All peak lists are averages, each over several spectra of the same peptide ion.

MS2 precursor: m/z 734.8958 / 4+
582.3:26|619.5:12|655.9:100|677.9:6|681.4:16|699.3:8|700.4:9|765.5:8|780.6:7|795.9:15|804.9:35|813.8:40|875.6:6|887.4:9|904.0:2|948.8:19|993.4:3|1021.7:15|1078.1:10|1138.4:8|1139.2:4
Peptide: [iTRAQ8plex]-QPNYLENFVQATFNALTTEK[iTRAQ8plex]
Confidence: 60%
Fragment annotation: 681.4 -> y3, 700.4 -> y10++, 813.8 -> y12++, 887.4 -> y13++, 582.3 -> b7++, 655.9 -> b8++, 804.9 -> b11++, 1021.7 -> b15++, 1078.1 -> b16++, 765.5 -> y4-NH3, 1138.4 -> y17-H2O++, 795.9 -> b11-H2O++

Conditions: The sample was taken from Arabidopsis thaliana. Frag. method: CID. Expect fragment mass errors of up to 0.5 m/z.